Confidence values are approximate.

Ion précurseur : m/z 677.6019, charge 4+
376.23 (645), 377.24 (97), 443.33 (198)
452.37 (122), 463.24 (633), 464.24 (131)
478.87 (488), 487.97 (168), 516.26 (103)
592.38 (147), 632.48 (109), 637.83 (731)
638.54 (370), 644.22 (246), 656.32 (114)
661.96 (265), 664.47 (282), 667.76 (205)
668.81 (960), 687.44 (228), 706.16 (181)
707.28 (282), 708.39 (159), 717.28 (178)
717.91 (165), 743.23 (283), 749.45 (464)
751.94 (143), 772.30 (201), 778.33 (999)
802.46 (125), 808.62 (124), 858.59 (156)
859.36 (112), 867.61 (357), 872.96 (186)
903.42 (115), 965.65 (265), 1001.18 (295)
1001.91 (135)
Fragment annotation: 376.23 y1 +K[TMT6plex] | 463.24 y2 +S | 592.38 y3 +E | 707.28 y4 +D | 778.33 y5 +A | 667.76 y10^2 | 717.28 y11^2 +V | 867.61 y14^2 +GNE | 802.46 b5 | 903.42 b6 +T | 637.83 b10^2 | 687.44 b11^2 +V | 751.94 b12^2 +E | 808.62 b13^2 +L | 872.96 b14^2 +E | 965.65 b16^2 +NA | 1001.18 b17^2 +A | 656.32 b4-H2O | 377.24 y1 isotope | 464.24 y2 isotope | 708.39 y4 isotope
Ranked matches:
1. [TMT6plex]-LVTMQTAGNEVELENAADESK[TMT6plex]: 99%
Modifications: a TMT 6/10/11-plex tag on the N-terminus and a TMT 6/10/11-plex tag on K21; Explained intensity: 55%; Backbone bonds with an ion: 13 of 20; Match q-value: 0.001; Protein match: ATP-dependent translocase ABCB1 (ABCB1, P08183); Position in protein: 625-645; Organism: Homo sapiens; Precursor neutral mass: 2706.378 Da; Residues whose order the peaks leave open: L1-Q5, G8-E10, N15-A16

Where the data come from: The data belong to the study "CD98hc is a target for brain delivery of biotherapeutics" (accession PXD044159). Origin (species): Homo sapiens. The study engineers an Fc-based transport vehicle binding CD98hc (SLC3A2) to carry antibodies across the blood-brain barrier, and characterises its kinetics and biodistribution in knock-in mice and cynomolgus monkeys. These runs are TMT-multiplexed proteomics of isolated brain vessels (capillaries), likely used to profile membrane transporter targets such as CD98hc at the blood-brain barrier. The runs are two TMT sets, each split into 8 high-pH fractions. Proteolytic enzyme: trypsin. Fragmentation by CID; spectra measured on Orbitrap Fusion. The fragment scans are low resolution (about ±0.5 m/z).